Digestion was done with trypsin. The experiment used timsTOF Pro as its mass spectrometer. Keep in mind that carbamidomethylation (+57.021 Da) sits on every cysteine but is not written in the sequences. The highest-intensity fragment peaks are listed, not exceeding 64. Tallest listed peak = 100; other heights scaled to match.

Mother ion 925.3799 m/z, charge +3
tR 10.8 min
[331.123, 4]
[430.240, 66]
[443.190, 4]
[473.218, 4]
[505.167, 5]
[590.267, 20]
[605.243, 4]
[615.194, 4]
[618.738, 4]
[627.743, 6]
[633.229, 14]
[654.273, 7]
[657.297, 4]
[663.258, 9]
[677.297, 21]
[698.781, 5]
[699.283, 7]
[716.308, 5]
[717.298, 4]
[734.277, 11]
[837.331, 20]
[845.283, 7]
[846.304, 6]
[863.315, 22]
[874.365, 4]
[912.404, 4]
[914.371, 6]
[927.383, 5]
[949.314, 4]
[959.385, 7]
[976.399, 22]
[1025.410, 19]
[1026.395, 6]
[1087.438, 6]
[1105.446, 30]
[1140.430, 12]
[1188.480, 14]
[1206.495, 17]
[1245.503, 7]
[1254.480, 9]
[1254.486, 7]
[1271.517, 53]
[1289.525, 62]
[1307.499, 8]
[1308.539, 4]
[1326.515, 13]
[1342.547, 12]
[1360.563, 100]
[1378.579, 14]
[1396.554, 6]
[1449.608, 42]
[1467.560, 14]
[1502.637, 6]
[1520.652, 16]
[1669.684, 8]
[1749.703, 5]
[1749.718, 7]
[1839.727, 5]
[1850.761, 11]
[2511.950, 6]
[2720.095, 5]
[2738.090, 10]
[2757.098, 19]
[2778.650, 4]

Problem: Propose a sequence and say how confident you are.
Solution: M(+15.99)QDNQTELETTAAANDTSCSCPSAR - 0.99

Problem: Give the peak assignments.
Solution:
430.240	y4
590.267	y5
677.297	y6
837.331	y7
1025.410	y9
1140.430	y10
1254.486	y11
627.743	y11(2+)
663.258	y12(2+)
1396.554	y13
698.781	y13(2+)
1669.684	y16
505.167	b4
633.229	b5
734.277	b6
863.315	b7
976.399	b8
1105.446	b9
1206.495	b10
1378.579	b12
1449.608	b13
1520.652	b14
1749.718	b16
1850.761	b17
618.738	y11-H2O(2+)
1307.499	y12-H2O
912.404	b8-CH4SO
959.385	b8-NH3
1087.438	b9-H2O
1188.480	b10-H2O
1289.525	b11-H2O
1360.563	b12-H2O
1502.637	b14-H2O
2511.950	b23-NH3
331.123	int. NDT
699.283	y13(2+) iso1

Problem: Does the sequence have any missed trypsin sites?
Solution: Missed sites: 0.

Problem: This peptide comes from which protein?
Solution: DUF883 domain-containing protein (Amuc_0162, B2ULW2), residues 1 to 25.

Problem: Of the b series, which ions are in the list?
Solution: b4, b5, b6, b7, b8, b9, b10, b12, b13, b14, b16 and b17.

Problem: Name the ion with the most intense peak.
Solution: Identity of m/z 1360.563: b12-H2O - the first 12 residues (MQDNQTELETTA), charge 1+ after loss of water.